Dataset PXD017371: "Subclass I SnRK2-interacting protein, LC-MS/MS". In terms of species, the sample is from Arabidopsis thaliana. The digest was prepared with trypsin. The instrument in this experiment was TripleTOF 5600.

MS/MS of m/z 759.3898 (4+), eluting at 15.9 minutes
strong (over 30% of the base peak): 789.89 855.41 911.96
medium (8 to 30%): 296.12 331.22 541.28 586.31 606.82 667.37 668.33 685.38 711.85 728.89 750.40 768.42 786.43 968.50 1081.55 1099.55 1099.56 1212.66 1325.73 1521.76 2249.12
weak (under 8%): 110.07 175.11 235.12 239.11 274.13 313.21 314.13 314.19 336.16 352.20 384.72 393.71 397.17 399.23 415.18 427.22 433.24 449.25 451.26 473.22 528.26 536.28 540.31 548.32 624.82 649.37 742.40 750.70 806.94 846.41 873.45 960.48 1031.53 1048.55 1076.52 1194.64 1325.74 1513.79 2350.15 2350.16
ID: HPTHLVTPSEILMGVSSAEASITTEDRR, 0.99
Modifications: none; Calculated monoisotopic mass: 3033.5189 Da; Explained intensity: 85%; Bonds covered: 17 of 27; Residues the ladder does not order: H1-P2, S9-E10, A18-E19, A20-D26
Explained peaks: 110.07: Imm-H; 235.12: b2; 313.21: y2-H2O; 314.19: y2-NH3; 331.22: y2; 336.16: b3; 384.72: b7-H2O++; 393.71: b7++; 415.18: internal TPSE; 427.22: internal PSEI; 433.24: b8-H2O++; 451.26: internal THLV; 473.22: b4; 540.31: internal PSEIL; 541.28: b10-H2O++; 548.32: internal PTHLV; 586.31: b5; 606.82: b11++; 624.82: y11++; 649.37: internal PTHLVT; 667.37: b6-H2O; 668.33: y12++; 685.38: b6; 711.85: y13++; 728.89: b13++; 768.42: b7-H2O; 786.43: b7; 789.89: y15++; 806.94: b15++; 846.41: y16-H2O++; 855.41: y16++; 873.45: y7-NH3; 911.96: y17++; 960.48: y8-NH3; 968.50: y18++; 1031.53: y9-NH3; 1048.55: y9; 1076.52: y20++; 1081.55: b10-H2O; 1099.55: b10; 1194.64: b11-H2O; 1212.66: b11; 1325.73: b12; 1513.79: b14; 1521.76: y14; 2249.12: y21; 2350.16: y22